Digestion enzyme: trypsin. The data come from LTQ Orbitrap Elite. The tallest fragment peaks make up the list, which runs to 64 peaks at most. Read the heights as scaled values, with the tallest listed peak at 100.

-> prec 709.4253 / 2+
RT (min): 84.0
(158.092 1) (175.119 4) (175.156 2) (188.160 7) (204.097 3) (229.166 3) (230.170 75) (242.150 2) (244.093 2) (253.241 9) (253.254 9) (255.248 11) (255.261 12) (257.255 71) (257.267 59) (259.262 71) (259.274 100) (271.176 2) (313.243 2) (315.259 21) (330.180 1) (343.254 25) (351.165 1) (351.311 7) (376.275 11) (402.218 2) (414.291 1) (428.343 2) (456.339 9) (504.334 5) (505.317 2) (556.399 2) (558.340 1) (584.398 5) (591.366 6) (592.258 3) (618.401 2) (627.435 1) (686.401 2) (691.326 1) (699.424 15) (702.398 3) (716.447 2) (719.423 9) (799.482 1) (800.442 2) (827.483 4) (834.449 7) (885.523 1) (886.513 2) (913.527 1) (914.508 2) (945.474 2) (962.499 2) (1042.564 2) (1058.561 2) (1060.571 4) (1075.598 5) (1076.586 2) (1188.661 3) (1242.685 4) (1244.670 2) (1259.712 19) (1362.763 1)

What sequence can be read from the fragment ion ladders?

The neutral mass calculated from the precursor m/z 709.4253 and charge 2+ is 1416.836 Da.

y-ion ladder, read starting at the C-terminus, from H2O plus a proton (19.018):
y1 376.275: +357.257 = K(+229.16)
y3 591.366: +215.091 = a gap (could be N + T, or Q + S, in either order)
y4 719.423: +128.057 = Q
y5 834.449: +115.026 = possibly D
y7 1075.598: +241.149 = a gap (could be L/I + Q, in either order)
From the final y ion to the whole peptide (MH+): 342.25 = L/I with the terminal +229.16

b fragments, read from the N-terminus, starting with one proton (1.007):
b1 343.254: +342.247 = L/I with the terminal +229.16
b2 456.339: +113.085 = L/I
b3 584.398: +128.059 = Q
b4 699.424: +115.026 = possibly D
b5 827.483: +128.059 = Q
b7 1042.564: +215.081 = a gap (could be N + T, or Q + S, in either order)
Difference between MH+ less water and the last b ion: 357.27 = K(+229.16)

These singly charged ions give only part of the sequence: (tmt)-LLQ<115.026>Q<215.081>K(tmt). Each L may be isoleucine.

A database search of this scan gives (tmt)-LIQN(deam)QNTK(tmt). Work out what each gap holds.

N(deam) accounts for the 115.026 gap (calc. 115.027).
NT accounts for the 215.081 gap (calc. 215.091).
Calculated mass 1416.834 Da; observed 1416.836 Da.

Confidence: confident
Ion assignments:
| m/z | ion |
|---|---|
| 376.275 | y1 |
| 591.366 | y3 |
| 719.423 | y4 |
| 834.449 | y5 |
| 1075.598 | y7 |
| 343.254 | b1 |
| 456.339 | b2 |
| 584.398 | b3 |
| 699.424 | b4 |
| 827.483 | b5 |
| 1042.564 | b7 |
| 702.398 | y4-NH3 |
| 945.474 | y6-NH3 |
| 1058.561 | y7-NH3 |
| 315.259 | a1 |
| 428.343 | a2 |
| 556.399 | a3 |
| 799.482 | a5 |
| 230.170 | whole tag |